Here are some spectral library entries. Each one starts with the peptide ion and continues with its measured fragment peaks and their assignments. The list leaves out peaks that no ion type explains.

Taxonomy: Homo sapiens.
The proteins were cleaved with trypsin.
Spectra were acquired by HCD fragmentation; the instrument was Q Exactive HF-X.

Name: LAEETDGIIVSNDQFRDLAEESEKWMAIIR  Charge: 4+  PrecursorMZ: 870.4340
259.091  237 = int EE
274.103  216 = int TDG
286.140  125 = int DGI
314.171  370 = b(3)
330.129  146 = int AEE
387.186  121 = int TDGI
443.212  171 = b(4)
567.311  134 = y(9)++
603.368  183 = y(5)
789.442  411 = y(6)
813.392  352 = y(20)+++
846.421  524 = y(21)+++
884.117  1000 = y(22)+++
917.533  151 = y(7)
921.800  115 = y(23)+++
940.825  399 = y(24)+++
979.164  405 = y(25)+++
1012.841  436 = y(26)+++
1055.865  170 = y(27)+++
1061.557  166 = y(17)++
1098.870  205 = y(28)+++
1176.079  170 = y(19)++
1219.592  781 = y(20)++
1269.123  658 = y(21)++
1325.666  587 = y(22)++
How sure: 0.99

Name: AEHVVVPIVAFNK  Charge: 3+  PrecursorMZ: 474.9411
110.071  173 = immonium H
120.081  1000 = immonium F
129.102  322 = y(1)-H2O
147.113  233 = y(1)
219.112  114 = b(4)++
244.129  87 = y(2)-NH3
261.155  187 = y(2)
338.144  153 = b(3)
366.704  116 = b(7)++
408.224  141 = y(3)
437.213  199 = b(4)
479.261  232 = y(4)
536.280  312 = b(5)
578.329  330 = y(5)
635.350  370 = b(6)
How sure: 0.99

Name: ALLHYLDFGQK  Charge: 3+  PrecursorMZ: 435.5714
101.071  131 = immonium Q
110.071  487 = immonium H
120.081  549 = immonium F
129.102  450 = y(1)-H2O
130.086  181 = y(1)-NH3
136.075  287 = immonium Y
147.113  300 = y(1)
157.133  1000 = a(2)
185.128  205 = b(2)
332.191  174 = y(3)
364.232  84 = int LLH
479.263  201 = y(4)
504.251  324 = y(8)++
560.787  118 = y(9)++
594.285  124 = y(5)
707.364  114 = y(6)
870.434  254 = y(7)
How sure: 0.99

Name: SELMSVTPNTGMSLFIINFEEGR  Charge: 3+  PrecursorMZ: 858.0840
189.087  146 = a(2)
201.124  255 = int VT
212.104  151 = int PN
217.081  548 = b(2)
232.140  237 = y(2)
233.165  184 = int LF-CO
261.159  130 = int LF
313.152  143 = int TPN
330.165  693 = b(3)
361.183  187 = y(3)
461.207  142 = b(4)
490.226  204 = y(4)
629.299  140 = b(6)-H2O
637.288  350 = y(5)
751.333  973 = y(6)
864.412  1000 = y(7)
977.508  644 = y(8)
1124.568  740 = y(9)
1237.656  161 = y(10)
1324.680  208 = y(11)
How sure: 0.99